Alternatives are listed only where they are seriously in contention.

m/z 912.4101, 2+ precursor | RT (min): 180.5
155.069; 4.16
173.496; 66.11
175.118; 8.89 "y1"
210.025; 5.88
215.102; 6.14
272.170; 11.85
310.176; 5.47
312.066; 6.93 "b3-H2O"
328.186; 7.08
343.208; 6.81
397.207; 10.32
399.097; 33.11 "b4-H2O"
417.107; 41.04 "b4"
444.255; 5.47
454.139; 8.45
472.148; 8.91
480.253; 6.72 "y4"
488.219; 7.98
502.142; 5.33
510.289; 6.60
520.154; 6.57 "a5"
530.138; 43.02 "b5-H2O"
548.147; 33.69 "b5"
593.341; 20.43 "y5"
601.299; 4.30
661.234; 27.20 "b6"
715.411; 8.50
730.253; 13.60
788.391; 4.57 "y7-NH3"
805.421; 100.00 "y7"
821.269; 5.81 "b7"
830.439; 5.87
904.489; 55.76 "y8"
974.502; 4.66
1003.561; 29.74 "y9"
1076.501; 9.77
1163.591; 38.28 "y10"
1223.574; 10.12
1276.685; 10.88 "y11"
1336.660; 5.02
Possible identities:
1. C(pyrocam)GESMLC(cam)VVPDISAFR (prob. 0.70)

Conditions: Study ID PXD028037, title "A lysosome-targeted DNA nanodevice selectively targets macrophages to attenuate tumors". Sampled organism(s): Mus musculus. Digestion protease: trypsin. Instrument: Orbitrap Fusion Lumos (fragmentation by HCD).